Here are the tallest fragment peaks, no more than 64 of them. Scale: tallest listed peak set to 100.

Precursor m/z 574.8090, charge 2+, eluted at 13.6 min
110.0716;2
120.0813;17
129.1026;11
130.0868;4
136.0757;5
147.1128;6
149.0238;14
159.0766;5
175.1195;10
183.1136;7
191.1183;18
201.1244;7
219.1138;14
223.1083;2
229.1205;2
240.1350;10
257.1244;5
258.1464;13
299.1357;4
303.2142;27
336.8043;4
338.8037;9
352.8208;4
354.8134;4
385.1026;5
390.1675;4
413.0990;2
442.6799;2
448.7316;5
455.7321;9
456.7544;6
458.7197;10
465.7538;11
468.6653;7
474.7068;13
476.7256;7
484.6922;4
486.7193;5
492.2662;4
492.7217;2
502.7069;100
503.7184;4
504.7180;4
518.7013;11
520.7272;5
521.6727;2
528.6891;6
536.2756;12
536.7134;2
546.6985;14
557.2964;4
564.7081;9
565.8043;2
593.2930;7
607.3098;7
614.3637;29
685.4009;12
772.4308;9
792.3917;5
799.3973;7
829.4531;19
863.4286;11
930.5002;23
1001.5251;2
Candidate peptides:
* FATGSAPVDKR (confidence 99%)
Mods: none
Calculated mass: 1147.5986 Da
Error: +4.2 ppm
Intensity explained: 33%
Bonds covered: 7 of 10
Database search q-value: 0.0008
Peak annotations: 614.36 -> y5 | 303.21 -> y2 | 930.50 -> y9 | 829.45 -> y8 | 191.12 -> a2 | 120.08 -> F immonium | 219.11 -> b2 | 685.40 -> y6 | 465.75 -> y9++ | 175.12 -> y1 | 772.43 -> y7 | 456.75 -> y9-H2O++ | 492.27 -> y10-H2O++ | 565.80 -> parent-H2O++

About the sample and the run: Source species: Arabidopsis thaliana. Sample conditions: strain: Col-0; extract: anti-FLAG immunoprecipitation of pupylated proteins. The enzyme used for digestion was trypsin. Acquisition details: instrument Orbitrap Fusion Lumos, fragmentation HCD.